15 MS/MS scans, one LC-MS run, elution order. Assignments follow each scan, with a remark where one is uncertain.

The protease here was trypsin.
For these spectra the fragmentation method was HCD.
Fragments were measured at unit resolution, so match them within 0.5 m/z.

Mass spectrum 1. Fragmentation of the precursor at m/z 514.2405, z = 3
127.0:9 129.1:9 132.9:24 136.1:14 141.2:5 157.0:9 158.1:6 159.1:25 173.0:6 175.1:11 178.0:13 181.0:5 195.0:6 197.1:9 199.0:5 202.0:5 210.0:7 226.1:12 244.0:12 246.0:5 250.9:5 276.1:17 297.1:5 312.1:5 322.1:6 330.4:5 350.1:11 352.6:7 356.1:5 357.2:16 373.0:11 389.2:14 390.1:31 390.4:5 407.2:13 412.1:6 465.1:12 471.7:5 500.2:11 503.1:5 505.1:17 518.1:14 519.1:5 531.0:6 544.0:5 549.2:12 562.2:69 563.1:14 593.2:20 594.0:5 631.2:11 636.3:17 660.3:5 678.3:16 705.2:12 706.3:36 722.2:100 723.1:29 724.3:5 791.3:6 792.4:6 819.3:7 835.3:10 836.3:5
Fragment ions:
175.1,y1
276.1,y2
390.1,y3
505.1,y4
562.2,y5
722.2,y6
835.3,y7
244.0,b2
407.2,b3
593.2,b4
297.1,b4^2+
706.3,b5
819.3,b6
157.0,y1-H2O
705.2,y6-NH3
226.1,b2-H2O
389.2,b3-H2O
678.3,a5
136.1,immonium Y
563.1,y5 iso1
594.0,b4 iso1
723.1,y6 iso1
836.3,y7 iso1
Candidate: KDYE(cam)LLC(cam)GDNTR [0.75]
Observed mass: 1539.700 Da

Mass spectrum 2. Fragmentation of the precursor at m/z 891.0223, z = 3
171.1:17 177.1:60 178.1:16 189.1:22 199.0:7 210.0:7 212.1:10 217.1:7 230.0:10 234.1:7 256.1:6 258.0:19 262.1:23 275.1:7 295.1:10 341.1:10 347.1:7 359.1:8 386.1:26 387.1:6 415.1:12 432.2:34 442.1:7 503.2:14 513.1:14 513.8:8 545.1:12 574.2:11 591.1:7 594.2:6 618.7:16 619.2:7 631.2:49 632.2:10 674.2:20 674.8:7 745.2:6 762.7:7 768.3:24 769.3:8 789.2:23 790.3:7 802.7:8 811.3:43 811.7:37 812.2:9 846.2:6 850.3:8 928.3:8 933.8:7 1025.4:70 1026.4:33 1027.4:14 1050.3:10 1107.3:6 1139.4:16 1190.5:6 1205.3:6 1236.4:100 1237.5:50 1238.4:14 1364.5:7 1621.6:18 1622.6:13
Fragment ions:
432.2,y3
217.1,y3^2+
503.2,y4
574.2,y5
631.2,y6
768.3,y7
928.3,y8
1025.4,y9
513.1,y9^2+
1139.4,y10
1236.4,y11
618.7,y11^2+
1364.5,y12
762.7,y13^2+
1621.6,y14
811.3,y14^2+
1205.3,y21^2+
262.1,b2
359.1,b3
1050.3,b9
415.1,y3-NH3
341.1,b3-H2O
442.1,b4-H2O
789.2,b7-NH3
177.1,a1
234.1,a2
632.2,y6 iso1
769.3,y7 iso1
790.3,b7-NH3 iso1
1237.5,y11 iso1
1622.6,y14 iso1
Candidate: (cam)-FGPTC(cam)ADEDPC(cam)QPNPC(cam)HGAAPC(cam)R [0.70]
Observed mass: 2670.045 Da

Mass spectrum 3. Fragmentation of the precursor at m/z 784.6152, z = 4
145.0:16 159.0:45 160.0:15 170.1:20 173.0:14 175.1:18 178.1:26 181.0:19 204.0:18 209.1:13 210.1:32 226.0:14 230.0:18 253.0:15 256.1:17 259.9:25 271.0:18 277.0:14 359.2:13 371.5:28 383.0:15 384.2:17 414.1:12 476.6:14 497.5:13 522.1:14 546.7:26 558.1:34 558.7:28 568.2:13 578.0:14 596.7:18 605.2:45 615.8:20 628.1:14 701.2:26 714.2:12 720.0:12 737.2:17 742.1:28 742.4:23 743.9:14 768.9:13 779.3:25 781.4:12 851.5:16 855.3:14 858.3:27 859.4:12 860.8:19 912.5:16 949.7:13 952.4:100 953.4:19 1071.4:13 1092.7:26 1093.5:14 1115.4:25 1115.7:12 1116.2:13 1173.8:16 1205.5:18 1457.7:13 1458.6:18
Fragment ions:
175.1,y1
210.1,y3^2+
605.2,y5
742.4,y6
855.3,y7
952.4,y8
1115.4,y9
558.1,y9^2+
615.8,y10^2+
1071.4,b9
1092.7,b18^2+
159.0,immonium W
Candidate: WTTAPKPTM(cam)ADELYDQDYPIHSVEDR [0.40] or (cam)-WTTAPKPTMADELYDQDYPIHSVEDR [0.10] or WTTAPKPTMAD(cam)ELYDQDYPIHSVEDR [0.05] or WTTAPK(cam)PTMADELYDQDYPIHSVEDR [0.05]
Too few site-determining ions to place the modification firmly.
Observed mass: 3134.432 Da

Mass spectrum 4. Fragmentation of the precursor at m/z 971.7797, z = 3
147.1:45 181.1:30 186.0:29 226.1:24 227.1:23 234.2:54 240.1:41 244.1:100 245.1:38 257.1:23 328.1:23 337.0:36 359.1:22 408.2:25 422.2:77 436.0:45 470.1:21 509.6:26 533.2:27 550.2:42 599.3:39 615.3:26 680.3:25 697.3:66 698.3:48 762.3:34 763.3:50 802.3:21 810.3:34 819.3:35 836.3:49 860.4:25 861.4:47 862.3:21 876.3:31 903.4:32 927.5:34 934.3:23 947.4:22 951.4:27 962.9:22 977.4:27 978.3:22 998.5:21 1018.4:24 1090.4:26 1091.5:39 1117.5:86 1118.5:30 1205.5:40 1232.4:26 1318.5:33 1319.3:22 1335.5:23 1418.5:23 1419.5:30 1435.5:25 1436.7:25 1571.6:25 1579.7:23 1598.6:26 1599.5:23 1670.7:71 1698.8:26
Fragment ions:
147.1,y1
234.2,y2
422.2,y4
550.2,y5
697.3,y6
810.3,y7
1318.5,y11
1419.5,y12
1579.7,y13
257.1,b2
615.3,b5
762.3,b6
819.3,b7
947.4,b8
1018.4,b9
509.6,b9^2+
599.3,b16^3+
533.2,y5-NH3
680.3,y6-NH3
240.1,b2-NH3
802.3,b7-NH3
962.9,b17-H2O^2+
1117.5,y9 or b10
Candidate: KQQDDFGKAVTDC(cam)TSNFC(cam)LFQSTSK isolated at M+1 [0.99]
Theoretical neutral mass: 2911.3117 Da
Backbone bonds with an ion: 16 of 24
Observed mass: 2912.317 Da (M+1 peak)

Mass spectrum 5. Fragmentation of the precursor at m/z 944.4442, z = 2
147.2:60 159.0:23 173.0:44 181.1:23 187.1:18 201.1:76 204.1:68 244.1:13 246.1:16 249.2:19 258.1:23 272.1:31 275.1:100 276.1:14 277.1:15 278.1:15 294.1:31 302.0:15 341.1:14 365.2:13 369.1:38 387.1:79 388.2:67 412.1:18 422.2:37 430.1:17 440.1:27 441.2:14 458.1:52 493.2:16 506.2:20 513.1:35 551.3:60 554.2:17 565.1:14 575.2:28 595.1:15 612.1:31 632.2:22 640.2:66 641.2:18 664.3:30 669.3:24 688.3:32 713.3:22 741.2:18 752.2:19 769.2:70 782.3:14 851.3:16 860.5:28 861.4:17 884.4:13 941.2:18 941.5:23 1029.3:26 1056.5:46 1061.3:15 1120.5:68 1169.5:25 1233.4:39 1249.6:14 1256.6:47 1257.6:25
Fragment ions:
147.2,y1
204.1,y2
275.1,y3
388.2,y4
551.3,y5
664.3,y6
884.4,y8
941.5,y9
1056.5,y10
1169.5,y11
1256.6,y12
851.3,y16^2+
187.1,b2
258.1,b3
430.1,b4
632.2,b6
1061.3,b11
412.1,b4-H2O
159.0,a2
1257.6,y12 iso1
Candidate: GEAD(cam)AMSLDGGYLYIAGK [0.40] or GE(cam)ADAMSLDGGYLYIAGK [0.10] or GEADAM(cam)SLDGGYLYIAGK [0.10] or (cam)-GEADAMSLDGGYLYIAGK [0.10]
Too few site-determining ions to place the modification firmly.
Observed mass: 1886.874 Da

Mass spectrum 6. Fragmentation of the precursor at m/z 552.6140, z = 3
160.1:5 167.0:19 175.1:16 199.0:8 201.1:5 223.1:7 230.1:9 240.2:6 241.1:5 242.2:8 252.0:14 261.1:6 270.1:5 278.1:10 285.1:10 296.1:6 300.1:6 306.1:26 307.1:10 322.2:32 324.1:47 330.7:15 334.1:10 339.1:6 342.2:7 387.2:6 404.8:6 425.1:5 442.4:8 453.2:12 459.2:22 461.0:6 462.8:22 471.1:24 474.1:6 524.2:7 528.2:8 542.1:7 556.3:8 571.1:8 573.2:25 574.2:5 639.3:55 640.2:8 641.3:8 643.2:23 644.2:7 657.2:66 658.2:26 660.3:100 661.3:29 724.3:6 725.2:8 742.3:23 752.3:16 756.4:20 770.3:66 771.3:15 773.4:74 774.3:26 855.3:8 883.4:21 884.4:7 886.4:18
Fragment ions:
175.1,y1
322.2,y2
459.2,y3
230.1,y3^2+
573.2,y4
660.3,y5
330.7,y5^2+
773.4,y6
387.2,y6^2+
886.4,y7
334.1,y8^3+
324.1,b2
471.1,b3
657.2,b5
770.3,b6
883.4,b7
442.4,b7^2+
556.3,y4-NH3
643.2,y5-NH3
306.1,b2-H2O
453.2,b3-H2O
524.2,b4-H2O
639.3,b5-H2O
752.3,b6-H2O
296.1,a2
574.2,y4 iso1
640.2,b5-H2O iso1
644.2,y5-NH3 iso1
658.2,b5 iso1
661.3,y5 iso1
771.3,b6 iso1
774.3,y6 iso1
884.4,b7 iso1
Candidate: (cam)-EHFADLLLSNHFR [0.65] or EH(cam)FADLLLSNHFR [0.05]
Too few site-determining ions to place the modification firmly.
Observed mass: 1654.820 Da

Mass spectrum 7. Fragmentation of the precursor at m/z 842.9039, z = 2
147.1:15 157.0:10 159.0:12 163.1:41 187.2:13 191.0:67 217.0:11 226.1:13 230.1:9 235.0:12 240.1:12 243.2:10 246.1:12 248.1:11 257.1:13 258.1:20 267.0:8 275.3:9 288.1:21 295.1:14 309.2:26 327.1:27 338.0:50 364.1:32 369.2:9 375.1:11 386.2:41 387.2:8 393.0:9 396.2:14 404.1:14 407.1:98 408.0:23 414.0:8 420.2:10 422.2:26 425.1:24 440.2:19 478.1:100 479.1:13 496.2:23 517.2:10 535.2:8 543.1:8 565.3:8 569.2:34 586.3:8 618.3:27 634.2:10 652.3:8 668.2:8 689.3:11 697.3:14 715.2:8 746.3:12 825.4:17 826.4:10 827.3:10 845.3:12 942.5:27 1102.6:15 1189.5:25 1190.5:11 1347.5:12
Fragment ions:
147.1,y1
404.1,y3
517.2,y4
618.3,y5
689.3,y6
746.3,y7
422.2,y8^2+
942.5,y9
1102.6,y10
1189.5,y11
1347.5,y13
191.0,b1
338.0,b2
425.1,b3
496.2,b4
257.1,y2-H2O
258.1,y2-NH3
386.2,y3-H2O
825.4,y8-H2O
407.1,b3-H2O
478.1,b4-H2O
565.3,b5-H2O
163.1,a1
715.2,a6
408.0,b3-H2O iso1
479.1,b4-H2O iso1
1190.5,y11 iso1
Candidate: (carb)-FFSASC(cam)VPGATIEQK [0.90]
Theoretical neutral mass: 1683.7927 Da
Backbone bonds with an ion: 13 of 14
Observed mass: 1683.793 Da

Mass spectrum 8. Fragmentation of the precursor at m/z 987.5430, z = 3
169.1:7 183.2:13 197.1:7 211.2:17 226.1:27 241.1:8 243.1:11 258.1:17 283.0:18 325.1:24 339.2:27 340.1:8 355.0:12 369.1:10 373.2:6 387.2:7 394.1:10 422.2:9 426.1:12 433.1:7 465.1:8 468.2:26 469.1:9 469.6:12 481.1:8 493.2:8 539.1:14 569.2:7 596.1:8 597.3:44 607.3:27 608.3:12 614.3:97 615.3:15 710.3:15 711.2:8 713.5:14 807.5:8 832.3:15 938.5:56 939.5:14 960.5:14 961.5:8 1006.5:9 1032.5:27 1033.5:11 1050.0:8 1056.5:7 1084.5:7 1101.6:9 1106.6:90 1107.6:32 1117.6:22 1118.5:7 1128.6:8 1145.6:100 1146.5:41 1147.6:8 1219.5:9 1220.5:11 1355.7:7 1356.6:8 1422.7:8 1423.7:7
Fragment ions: none made
Candidate: none found
Observed mass: 2959.607 Da

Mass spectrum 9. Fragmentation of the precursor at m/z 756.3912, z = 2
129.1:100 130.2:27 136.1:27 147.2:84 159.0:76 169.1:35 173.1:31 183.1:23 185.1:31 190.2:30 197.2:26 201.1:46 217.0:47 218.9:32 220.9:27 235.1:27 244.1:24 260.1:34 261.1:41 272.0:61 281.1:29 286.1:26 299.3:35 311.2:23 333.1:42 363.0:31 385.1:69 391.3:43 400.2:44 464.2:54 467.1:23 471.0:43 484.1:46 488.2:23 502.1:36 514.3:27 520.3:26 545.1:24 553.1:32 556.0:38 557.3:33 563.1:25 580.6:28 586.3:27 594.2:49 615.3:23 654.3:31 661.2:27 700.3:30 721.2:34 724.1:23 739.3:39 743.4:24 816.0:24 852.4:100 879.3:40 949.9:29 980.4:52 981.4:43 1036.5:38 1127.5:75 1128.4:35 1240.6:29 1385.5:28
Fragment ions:
147.2,y1
260.1,y2
464.2,y4
852.4,y8
980.4,y9
1127.5,y10
1240.6,y11
159.0,b1
272.0,b2
385.1,b3
467.1,b8^2+
129.1,y1-H2O
514.3,b4-H2O
244.1,a2
1128.4,y10 iso1
Candidate: (carb)-DLLFKDSADGFLK [0.85]
Theoretical neutral mass: 1510.7668 Da
Backbone bonds with an ion: 9 of 12
Observed mass: 1510.768 Da

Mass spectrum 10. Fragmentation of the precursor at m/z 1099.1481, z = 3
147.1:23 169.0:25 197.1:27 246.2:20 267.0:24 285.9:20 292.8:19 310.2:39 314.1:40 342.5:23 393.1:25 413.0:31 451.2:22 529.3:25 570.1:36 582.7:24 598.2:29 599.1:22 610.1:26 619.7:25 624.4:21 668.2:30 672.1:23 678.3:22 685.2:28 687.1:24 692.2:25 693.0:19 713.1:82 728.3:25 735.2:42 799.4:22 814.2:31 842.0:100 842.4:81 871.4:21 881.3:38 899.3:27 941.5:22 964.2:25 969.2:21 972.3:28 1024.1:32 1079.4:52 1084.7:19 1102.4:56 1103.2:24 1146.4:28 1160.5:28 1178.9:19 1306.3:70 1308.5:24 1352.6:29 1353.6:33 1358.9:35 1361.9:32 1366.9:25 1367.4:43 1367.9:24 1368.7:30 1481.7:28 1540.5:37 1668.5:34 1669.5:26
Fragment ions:
147.1,y1
246.2,y2
393.1,y3
197.1,y3^2+
678.3,y6
735.2,y7
1079.4,y11
1352.6,y13
814.2,y15^2+
1024.1,y20^2+
1178.9,y22^2+
713.1,b6
842.0,b7
1102.4,b9
1306.3,b11
1540.5,b13
799.4,b14^2+
1668.5,b15
972.3,b17^2+
1367.4,b25^2+
899.3,b16-H2O^2+
685.2,a6
1103.2,b9 iso1
1669.5,b15 iso1
Candidate: C(cam)AC(cam)SN(-nh3)HEPYFGYAGAFKC(cam)LAEGSGDVAFVK [0.70]
Observed mass: 3294.422 Da

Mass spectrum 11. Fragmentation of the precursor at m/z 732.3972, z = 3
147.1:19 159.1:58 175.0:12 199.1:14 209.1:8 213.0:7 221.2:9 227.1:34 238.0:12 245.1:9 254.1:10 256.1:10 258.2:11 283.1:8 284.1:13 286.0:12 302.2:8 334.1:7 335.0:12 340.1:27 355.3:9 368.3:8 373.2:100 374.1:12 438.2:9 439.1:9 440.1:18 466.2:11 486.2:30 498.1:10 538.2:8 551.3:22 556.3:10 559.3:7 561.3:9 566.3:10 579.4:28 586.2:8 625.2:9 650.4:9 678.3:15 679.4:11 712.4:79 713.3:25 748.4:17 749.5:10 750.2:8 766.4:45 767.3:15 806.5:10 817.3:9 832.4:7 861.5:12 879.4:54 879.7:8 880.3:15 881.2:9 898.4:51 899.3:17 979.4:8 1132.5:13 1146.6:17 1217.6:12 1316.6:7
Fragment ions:
147.1,y1
373.2,y3
486.2,y4
712.4,y6
898.4,y7
1146.6,y9
1217.6,y10
1316.6,y11
556.3,b5
766.4,b7
879.4,b8
258.2,y2-H2O
283.1,b2-H2O
284.1,b2-NH3
538.2,b5-H2O
748.4,b7-H2O
861.5,b8-H2O
159.1,immonium W
374.1,y3 iso1
713.3,y6 iso1
749.5,b7-H2O iso1
767.3,b7 iso1
899.3,y7 iso1
Candidate: (cam)-DKPTGPLLVATFWPELPEK [0.35] or D(cam)KPTGPLLVATFWPELPEK [0.25] or DK(cam)PTGPLLVATFWPELPEK [0.15]
Too few site-determining ions to place the modification firmly.
Observed mass: 2194.170 Da

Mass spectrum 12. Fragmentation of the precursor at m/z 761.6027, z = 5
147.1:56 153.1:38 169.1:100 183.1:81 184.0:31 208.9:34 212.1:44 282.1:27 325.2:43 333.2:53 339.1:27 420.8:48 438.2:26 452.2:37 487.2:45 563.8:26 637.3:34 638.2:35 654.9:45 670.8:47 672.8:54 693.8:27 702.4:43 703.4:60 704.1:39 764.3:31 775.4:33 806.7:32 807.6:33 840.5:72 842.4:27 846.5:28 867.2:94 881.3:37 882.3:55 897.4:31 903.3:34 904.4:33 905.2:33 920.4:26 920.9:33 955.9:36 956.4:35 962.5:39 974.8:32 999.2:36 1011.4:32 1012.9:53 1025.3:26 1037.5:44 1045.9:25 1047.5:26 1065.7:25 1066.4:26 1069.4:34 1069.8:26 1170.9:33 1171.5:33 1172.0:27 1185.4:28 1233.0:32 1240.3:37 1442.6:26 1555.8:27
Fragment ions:
147.1,y1
487.2,y4
703.4,y6
840.5,y7
420.8,y7^2+
1442.6,y13
1555.8,y14
1047.5,y19^2+
1233.0,y22^2+
169.1,b2
282.1,b3
670.8,b12^2+
956.4,b17^2+
775.4,b7-NH3
846.5,b8-NH3
Candidate: APLPNLE(cam)ALHQVEIELSEHALTTDTAIHTDNLLK [0.40] or APLPNLEALH(cam)QVEIELSEHALTTDTAIHTDNLLK [0.30]
Too few site-determining ions to place the modification firmly.
Observed mass: 3802.977 Da

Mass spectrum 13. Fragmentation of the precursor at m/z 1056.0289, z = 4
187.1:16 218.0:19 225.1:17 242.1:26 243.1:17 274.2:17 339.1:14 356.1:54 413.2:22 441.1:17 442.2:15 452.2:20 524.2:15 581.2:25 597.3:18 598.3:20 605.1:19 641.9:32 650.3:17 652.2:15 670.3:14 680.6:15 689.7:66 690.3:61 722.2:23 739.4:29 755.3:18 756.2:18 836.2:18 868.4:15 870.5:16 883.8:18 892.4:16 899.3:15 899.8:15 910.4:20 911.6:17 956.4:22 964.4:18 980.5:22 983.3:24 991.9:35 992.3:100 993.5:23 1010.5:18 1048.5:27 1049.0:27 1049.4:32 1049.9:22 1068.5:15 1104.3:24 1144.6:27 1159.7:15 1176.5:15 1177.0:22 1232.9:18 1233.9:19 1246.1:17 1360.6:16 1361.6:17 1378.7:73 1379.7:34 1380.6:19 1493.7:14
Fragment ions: none made
Candidate: unidentified
Observed mass: 4220.086 Da

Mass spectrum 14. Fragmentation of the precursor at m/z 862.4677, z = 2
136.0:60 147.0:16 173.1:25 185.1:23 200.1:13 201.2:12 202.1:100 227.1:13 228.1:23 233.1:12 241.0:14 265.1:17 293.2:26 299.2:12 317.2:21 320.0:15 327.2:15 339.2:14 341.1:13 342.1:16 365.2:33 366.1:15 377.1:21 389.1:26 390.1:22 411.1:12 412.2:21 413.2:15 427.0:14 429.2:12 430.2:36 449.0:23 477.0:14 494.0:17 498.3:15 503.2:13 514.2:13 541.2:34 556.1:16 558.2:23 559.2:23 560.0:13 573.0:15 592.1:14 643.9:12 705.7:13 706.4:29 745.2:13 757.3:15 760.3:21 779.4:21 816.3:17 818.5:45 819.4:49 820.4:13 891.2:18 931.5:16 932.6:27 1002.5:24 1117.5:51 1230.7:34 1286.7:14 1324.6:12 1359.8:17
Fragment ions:
147.0,y1
317.2,y3
430.2,y4
558.2,y5
818.5,y7
931.5,y8
1002.5,y9
1117.5,y10
1230.7,y11
1359.8,y12
819.4,y14^2+
202.1,b2
365.2,b3
494.0,b4
299.2,y3-H2O
412.2,y4-H2O
185.1,b2-NH3
477.0,b4-NH3
136.0,immonium Y
Candidate: SNYELN(deam)AILFQLGIK [0.85] or SNYELNAILFQ(deam)LGIK [0.10]
Too few site-determining ions to place the modification firmly.
Theoretical neutral mass: 1722.9192 Da
Backbone bonds with an ion: 12 of 14
Observed mass: 1722.921 Da

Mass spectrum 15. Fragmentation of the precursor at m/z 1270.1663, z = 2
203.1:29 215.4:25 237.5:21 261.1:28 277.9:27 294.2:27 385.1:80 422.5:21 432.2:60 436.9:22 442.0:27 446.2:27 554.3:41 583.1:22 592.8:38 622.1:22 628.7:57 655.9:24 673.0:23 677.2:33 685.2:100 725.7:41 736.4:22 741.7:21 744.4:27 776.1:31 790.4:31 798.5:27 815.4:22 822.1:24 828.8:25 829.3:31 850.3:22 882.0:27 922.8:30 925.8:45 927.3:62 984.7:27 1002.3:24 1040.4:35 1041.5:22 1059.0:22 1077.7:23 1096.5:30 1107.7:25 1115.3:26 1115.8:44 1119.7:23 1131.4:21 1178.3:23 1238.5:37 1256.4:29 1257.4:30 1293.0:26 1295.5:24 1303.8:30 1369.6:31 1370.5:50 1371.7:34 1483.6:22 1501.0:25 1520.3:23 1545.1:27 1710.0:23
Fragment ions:
294.2,y2
554.3,y4
261.1,b2
927.3,b7
1040.4,b8
1256.4,b10
628.7,b10^2+
1369.6,b11
1238.5,b10-H2O
1041.5,b8 iso1
Candidate: LFNDH(cam)DQLTDLILLNYIFFK [0.20] or LFND(cam)HDQLTDLILLNYIFFK [0.05] or LFNDHD(cam)QLTDLILLNYIFFK [0.05] or (cam)-LFNDHDQLTDLILLNYIFFK [0.05]
Too few site-determining ions to place the modification firmly.
Observed mass: 2538.318 Da